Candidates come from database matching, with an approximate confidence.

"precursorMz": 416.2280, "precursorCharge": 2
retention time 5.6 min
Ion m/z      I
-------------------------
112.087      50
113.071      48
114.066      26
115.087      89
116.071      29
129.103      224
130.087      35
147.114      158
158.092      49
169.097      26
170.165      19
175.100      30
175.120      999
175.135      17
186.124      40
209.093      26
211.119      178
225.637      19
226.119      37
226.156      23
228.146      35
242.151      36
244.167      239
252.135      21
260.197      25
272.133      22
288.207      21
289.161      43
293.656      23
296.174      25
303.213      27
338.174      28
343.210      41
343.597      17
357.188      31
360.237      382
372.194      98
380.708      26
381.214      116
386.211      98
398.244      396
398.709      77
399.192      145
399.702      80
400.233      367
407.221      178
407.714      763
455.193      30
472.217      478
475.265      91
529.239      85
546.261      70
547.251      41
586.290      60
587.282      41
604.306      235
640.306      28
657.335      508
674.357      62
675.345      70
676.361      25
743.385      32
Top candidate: AREDGKR
ID confidence: 99%
Modified residues: none
Formula: C32H58N14O12
Calculated monoisotopic mass: 830.4359 Da
Share of listed intensity explained: 61%
Bond coverage: 6 of 6
Protein match: GTPase Der (der, Q725L9)
Position in protein: 354-360
Taxon: Nitratidesulfovibrio vulgaris
Order not fixed by the main ion series: none
Peak identities: [(175.12, "y1"), (303.21, "y2"), (360.24, "y3"), (475.27, "y4"), (604.31, "y5"), (380.71, "y6^2"), (228.15, "b2"), (357.19, "b3"), (472.22, "b4"), (529.24, "b5"), (657.34, "b6"), (158.09, "y1-NH3"), (343.21, "y3-NH3"), (587.28, "y5-NH3"), (293.66, "y5-H2O^2"), (743.39, "y6-NH3"), (372.19, "y6-NH3^2"), (211.12, "b2-NH3"), (455.19, "b4-NH3"), (640.31, "b6-NH3"), (407.22, "p-H2O^2"), (407.71, "p-NH3^2"), (186.12, "int. GK"), (112.09, "imm. R-NH3")]

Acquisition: The study's record names Nitratidesulfovibrio vulgaris str. Hildenborough and Methanococcus maripaludis S2. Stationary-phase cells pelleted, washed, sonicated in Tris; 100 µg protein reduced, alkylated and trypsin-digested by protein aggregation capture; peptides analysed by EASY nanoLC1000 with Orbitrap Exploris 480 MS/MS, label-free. Protease: trypsin. Mass spectrometer Orbitrap Exploris 480, fragmentation HCD.